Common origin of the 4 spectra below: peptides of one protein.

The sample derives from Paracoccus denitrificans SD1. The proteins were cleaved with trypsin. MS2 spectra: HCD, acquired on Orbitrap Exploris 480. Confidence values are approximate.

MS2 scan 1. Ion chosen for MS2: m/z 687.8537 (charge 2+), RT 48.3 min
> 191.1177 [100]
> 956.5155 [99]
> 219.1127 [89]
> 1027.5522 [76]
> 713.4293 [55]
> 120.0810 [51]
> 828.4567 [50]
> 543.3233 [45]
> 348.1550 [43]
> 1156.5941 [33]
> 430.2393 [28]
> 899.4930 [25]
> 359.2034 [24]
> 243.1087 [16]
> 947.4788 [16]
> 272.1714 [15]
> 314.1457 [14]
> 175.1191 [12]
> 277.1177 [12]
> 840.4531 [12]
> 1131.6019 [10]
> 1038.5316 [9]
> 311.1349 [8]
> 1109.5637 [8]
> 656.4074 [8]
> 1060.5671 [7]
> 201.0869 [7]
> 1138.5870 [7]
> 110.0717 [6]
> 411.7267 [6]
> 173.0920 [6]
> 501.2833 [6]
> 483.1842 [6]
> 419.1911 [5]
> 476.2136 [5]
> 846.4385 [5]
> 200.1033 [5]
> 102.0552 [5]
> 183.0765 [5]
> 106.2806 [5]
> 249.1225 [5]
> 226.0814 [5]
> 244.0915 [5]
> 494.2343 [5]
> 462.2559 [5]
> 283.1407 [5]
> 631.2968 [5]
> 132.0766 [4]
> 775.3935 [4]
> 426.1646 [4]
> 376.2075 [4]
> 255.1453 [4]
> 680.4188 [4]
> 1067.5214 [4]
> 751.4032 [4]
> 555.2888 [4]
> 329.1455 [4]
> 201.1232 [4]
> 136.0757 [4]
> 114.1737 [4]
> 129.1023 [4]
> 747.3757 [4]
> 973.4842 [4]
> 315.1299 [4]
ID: AFEAGADGIIASPR
How sure: very strong
Labelled peaks: 102.0552 -> imm. E; 120.0810 -> imm. F; 173.0920 -> internal EA-28; 175.1191 -> y1; 183.0765 -> internal EA-18; 191.1177 -> a2; 200.1033 -> internal AGA; 201.0869 -> internal EA; 219.1127 -> b2; 244.0915 -> internal GAD; 249.1225 -> internal FE-28; 255.1453 -> y2-17; 272.1714 -> y2; 277.1177 -> internal FE; 315.1299 -> internal AGAD; 329.1455 -> internal EAGA; 348.1550 -> b3; 359.2034 -> y3; 419.1911 -> b4; 430.2393 -> y4; 476.2136 -> b5; 543.3233 -> y5; 656.4074 -> y6; 713.4293 -> y7; 828.4567 -> y8; 899.4930 -> y9; 956.5155 -> y10; 1027.5522 -> y11; 1138.5870 -> y12-18; 1156.5941 -> y12

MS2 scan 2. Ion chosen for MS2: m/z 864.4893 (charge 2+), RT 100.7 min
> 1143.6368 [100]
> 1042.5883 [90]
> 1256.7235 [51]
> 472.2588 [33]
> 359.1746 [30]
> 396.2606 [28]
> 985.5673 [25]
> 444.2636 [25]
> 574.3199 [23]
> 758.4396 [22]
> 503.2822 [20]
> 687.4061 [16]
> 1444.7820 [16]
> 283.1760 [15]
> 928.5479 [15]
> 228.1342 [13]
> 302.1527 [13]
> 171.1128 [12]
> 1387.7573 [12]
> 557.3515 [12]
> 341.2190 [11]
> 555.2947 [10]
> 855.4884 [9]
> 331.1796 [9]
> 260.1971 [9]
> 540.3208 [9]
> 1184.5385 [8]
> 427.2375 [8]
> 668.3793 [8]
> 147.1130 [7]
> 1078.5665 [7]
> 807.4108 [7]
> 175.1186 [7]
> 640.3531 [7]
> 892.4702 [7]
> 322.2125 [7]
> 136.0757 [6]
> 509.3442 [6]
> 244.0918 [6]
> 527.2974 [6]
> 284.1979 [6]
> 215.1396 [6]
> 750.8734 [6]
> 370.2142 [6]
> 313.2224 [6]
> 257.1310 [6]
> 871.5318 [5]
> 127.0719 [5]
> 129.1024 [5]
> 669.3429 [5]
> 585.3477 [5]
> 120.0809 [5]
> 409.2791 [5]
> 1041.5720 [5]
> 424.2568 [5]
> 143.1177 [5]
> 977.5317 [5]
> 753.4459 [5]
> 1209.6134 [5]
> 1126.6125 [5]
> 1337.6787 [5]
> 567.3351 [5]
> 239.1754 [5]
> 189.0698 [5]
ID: IGLGMLTGGGLALANELK
How sure: very strong
Labelled peaks: 129.1024 -> y1-18; 143.1177 -> a2; 147.1130 -> y1; 171.1128 -> b2; 189.0698 -> internal GM; 215.1396 -> internal LT; 228.1342 -> internal GLG; 244.0918 -> internal NE; 260.1971 -> y2; 284.1979 -> b3; 302.1527 -> internal LGM; 313.2224 -> a4; 341.2190 -> b4; 359.1746 -> internal GLGM; 444.2636 -> a5; 472.2588 -> b5; 503.2822 -> y4; 557.3515 -> a6; 567.3351 -> b6-18; 574.3199 -> y5; 585.3477 -> b6; 668.3793 -> b7-18; 687.4061 -> y6; 758.4396 -> y7; 855.4884 -> precursor-18^2; 871.5318 -> y8; 928.5479 -> y9; 985.5673 -> y10; 1041.5720 -> b12; 1042.5883 -> y11; 1126.6125 -> y12-17; 1143.6368 -> y12; 1256.7235 -> y13; 1387.7573 -> y14; 1444.7820 -> y15

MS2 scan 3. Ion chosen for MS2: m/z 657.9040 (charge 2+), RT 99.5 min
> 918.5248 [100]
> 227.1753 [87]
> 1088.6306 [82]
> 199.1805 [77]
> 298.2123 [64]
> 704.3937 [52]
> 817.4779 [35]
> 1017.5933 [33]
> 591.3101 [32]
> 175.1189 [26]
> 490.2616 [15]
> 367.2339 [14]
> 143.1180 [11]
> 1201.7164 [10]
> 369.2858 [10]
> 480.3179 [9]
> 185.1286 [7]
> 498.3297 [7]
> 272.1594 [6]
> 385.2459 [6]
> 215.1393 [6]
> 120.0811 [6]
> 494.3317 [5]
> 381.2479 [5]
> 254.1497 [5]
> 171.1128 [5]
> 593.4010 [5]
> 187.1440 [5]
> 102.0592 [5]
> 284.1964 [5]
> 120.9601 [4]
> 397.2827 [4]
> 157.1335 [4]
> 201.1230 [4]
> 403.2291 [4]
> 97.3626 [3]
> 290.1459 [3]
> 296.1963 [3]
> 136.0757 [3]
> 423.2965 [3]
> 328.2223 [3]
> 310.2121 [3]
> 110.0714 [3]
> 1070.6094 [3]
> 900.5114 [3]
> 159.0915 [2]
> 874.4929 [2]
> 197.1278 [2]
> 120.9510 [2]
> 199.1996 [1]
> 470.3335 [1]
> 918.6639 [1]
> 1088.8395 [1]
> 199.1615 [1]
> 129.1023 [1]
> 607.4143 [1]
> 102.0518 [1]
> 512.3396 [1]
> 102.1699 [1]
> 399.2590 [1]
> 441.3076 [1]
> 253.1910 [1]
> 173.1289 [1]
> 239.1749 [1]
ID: ILAVTILTSLDR
How sure: very strong
Labelled peaks: 143.1180 -> internal AV-28; 157.1335 -> internal LA-28; 171.1128 -> internal AV; 173.1289 -> internal VT-28; 175.1189 -> y1; 185.1286 -> internal LA; 187.1440 -> internal TI-28; 197.1278 -> internal TI-18; 199.1805 -> a2; 201.1230 -> internal VT; 215.1393 -> internal TI; 227.1753 -> b2; 254.1497 -> internal AVT-18; 272.1594 -> internal AVT; 284.1964 -> internal LAV; 290.1459 -> y2; 298.2123 -> b3; 310.2121 -> internal TIL-18; 328.2223 -> internal TIL; 369.2858 -> a4; 385.2459 -> internal LAVT; 397.2827 -> b4; 403.2291 -> y3; 470.3335 -> a5; 480.3179 -> b5-18; 490.2616 -> y4; 498.3297 -> b5; 591.3101 -> y5; 593.4010 -> b6-18; 704.3937 -> y6; 817.4779 -> y7; 900.5114 -> y8-18; 918.5248 -> y8; 1017.5933 -> y9; 1088.6306 -> y10; 1201.7164 -> y11

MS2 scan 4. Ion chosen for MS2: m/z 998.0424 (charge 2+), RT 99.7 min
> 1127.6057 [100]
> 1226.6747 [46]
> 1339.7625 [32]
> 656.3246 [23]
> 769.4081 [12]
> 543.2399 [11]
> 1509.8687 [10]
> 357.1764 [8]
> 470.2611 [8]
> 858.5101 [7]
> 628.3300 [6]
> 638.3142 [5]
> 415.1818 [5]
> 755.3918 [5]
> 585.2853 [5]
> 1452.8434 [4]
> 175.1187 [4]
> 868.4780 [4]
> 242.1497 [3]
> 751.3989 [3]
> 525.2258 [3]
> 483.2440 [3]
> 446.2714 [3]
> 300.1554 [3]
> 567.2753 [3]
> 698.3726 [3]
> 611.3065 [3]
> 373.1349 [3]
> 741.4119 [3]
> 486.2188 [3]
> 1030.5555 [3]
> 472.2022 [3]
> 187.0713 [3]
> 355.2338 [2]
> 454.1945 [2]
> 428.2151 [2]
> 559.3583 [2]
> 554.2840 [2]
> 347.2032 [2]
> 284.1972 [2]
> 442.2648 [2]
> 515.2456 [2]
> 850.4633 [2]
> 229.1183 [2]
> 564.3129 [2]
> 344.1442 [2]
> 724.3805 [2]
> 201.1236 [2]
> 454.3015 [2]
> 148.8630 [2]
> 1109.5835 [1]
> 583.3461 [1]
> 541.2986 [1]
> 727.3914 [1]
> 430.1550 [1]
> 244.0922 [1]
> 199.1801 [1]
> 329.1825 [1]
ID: ADLDAGLIVPGDVAEIVATR
How sure: very strong
Labelled peaks: 175.1187 -> y1; 187.0713 -> b2; 201.1236 -> internal DL-28; 229.1183 -> internal DL; 242.1497 -> internal AGL; 244.0922 -> internal DAG; 284.1972 -> internal GLI; 300.1554 -> b3; 344.1442 -> internal DLD; 347.2032 -> y3; 355.2338 -> internal AGLI; 357.1764 -> internal LDAG; 415.1818 -> b4; 446.2714 -> y4; 486.2188 -> b5; 515.2456 -> a6; 525.2258 -> b6-18; 543.2399 -> b6; 559.3583 -> y5; 564.3129 -> y11^2; 628.3300 -> a7; 638.3142 -> b7-18; 656.3246 -> b7; 741.4119 -> a8; 751.3989 -> b8-18; 769.4081 -> b8; 850.4633 -> b9-18; 858.5101 -> y8; 868.4780 -> b9; 1030.5555 -> y10; 1109.5835 -> y11-18; 1127.6057 -> y11; 1226.6747 -> y12; 1339.7625 -> y13; 1452.8434 -> y14; 1509.8687 -> y15

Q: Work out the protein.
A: Orotidine 5'-phosphate decarboxylase (pyrF, A1AY33).

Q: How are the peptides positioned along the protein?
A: IGLGMLTGGGLALANELK (37-54), ILAVTILTSLDR (112-123), ADLDAGLIVPGDVAEIVATR (124-143), AFEAGADGIIASPR (147-160).

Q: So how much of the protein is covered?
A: 27% coverage, from 64 of 234 residues.